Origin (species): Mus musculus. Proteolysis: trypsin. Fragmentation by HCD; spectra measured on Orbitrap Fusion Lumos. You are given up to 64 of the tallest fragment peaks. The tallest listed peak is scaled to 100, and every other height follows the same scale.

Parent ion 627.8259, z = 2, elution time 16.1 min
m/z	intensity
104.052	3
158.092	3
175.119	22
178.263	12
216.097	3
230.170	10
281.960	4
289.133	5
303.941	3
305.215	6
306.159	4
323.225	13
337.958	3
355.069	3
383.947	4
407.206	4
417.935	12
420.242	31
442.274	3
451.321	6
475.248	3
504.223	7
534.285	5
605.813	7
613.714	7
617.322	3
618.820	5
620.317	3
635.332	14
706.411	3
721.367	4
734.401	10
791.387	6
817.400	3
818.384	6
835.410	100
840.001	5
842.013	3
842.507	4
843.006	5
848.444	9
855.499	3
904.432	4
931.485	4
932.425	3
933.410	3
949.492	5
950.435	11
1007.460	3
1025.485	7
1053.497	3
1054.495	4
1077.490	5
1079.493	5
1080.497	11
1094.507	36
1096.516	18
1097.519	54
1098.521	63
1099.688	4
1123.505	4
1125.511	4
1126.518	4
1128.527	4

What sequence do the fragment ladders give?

A precursor at m/z 627.8259 with charge 2+ means a neutral mass of 1253.637 Da.

y series (read from the C-terminus; start 19.018, water plus a proton):
y1 175.119: +156.101 = R
y2 306.159: +131.040 = M
y3 407.206: +101.047 = T
y5 620.317: +213.111 = a gap (could be G + R, or N + V, in either order)
y6 721.367: +101.050 = T
y7 835.410: +114.043 = N
Difference between MH+ and the last y ion: 419.23 = possibly D, after taking off the terminal +304.21

b series (read from the N-terminus; start 1.007, a proton):
b1 420.242: +419.235 = possibly D, after taking off the terminal +304.21
b2 534.285: +114.043 = N
b3 635.332: +101.047 = T
b4 734.401: +99.069 = V
b5 848.444: +114.043 = N
b6 949.492: +101.048 = T
Step from the final b ion to the whole peptide (MH+ - H2O): 287.14 = a gap (could be M + R, or T + W, in either order)

Together the steps give {419.235}NTVNTMR, with each open stretch written as its mass.

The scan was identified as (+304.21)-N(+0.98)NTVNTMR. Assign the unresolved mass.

- (+304.21)-N(+0.98): calculated 419.234, observed 419.235
Peptide mass: 1253.636 Da (calculated).

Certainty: almost certain
What each peak is: 104.052 [Imm-M] | 158.092 [y1-NH3] | 175.119 [y1] | 289.133 [y2-NH3] | 305.215 [tag ion] | 306.159 [y2] | 407.206 [y3] | 420.242 [b1] | 504.223 [y4-NH3] | 534.285 [b2] | 617.322 [b3-H2O] | 618.820 [parent-H2O 2+] | 620.317 [y5] | 635.332 [b3] | 721.367 [y6] | 734.401 [b4] | 817.400 [y7-H2O] | 818.384 [y7-NH3] | 835.410 [y7] | 848.444 [b5] | 931.485 [b6-H2O] | 949.492 [b6]